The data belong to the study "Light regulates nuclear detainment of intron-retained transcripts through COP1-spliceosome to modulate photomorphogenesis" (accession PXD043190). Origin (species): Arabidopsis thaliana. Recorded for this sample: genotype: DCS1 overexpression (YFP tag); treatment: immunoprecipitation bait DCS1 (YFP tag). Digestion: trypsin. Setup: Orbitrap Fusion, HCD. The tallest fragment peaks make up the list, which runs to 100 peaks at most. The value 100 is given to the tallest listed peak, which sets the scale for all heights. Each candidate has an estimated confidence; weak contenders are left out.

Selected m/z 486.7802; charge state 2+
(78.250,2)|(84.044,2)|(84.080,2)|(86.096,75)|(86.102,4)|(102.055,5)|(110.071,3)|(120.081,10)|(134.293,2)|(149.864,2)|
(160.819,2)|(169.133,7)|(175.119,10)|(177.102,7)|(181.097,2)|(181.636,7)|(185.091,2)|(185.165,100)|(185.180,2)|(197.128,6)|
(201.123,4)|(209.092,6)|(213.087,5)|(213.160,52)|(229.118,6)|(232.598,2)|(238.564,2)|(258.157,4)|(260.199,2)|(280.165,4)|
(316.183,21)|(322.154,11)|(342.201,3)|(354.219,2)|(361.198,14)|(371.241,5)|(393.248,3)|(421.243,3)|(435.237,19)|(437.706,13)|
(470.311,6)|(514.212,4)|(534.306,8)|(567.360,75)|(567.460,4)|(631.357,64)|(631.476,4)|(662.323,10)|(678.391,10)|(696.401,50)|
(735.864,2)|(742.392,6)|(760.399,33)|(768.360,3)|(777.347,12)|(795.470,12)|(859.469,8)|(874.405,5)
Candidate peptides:
* IVEPVLM(+15.99)R - firm
Precursor error: -1.6 ppm; Share of listed intensity explained: 80%; Backbone bonds with an ion: 7 of 7; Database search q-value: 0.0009; Neutral mass: 971.546 Da; Residues whose order the peaks leave open: none
Peak annotations: y1+ at 175.119, y2+ at 322.154, y3+ at 435.237, y4+ at 534.306, y5+ at 631.357, y5++ at 316.183, y6+ at 760.399, y7+ at 859.469, b2+ at 213.160, b3+ at 342.201, y2-CH4SO+ at 258.157, y3-CH4SO+ at 371.241, y4-CH4SO+ at 470.311, y5-CH4SO+ at 567.360, y6-CH4SO+ at 696.401, y6-H2O+ at 742.392, y7-CH4SO+ at 795.470, b4-H2O+ at 421.243, a2+ at 185.165, int(PV-CO) at 169.133, int(PV) at 197.128, int(VE-CO) at 201.123, int(VE) at 229.118, Imm-E-H2O at 84.044, Imm-L/I at 86.096, Imm-E at 102.055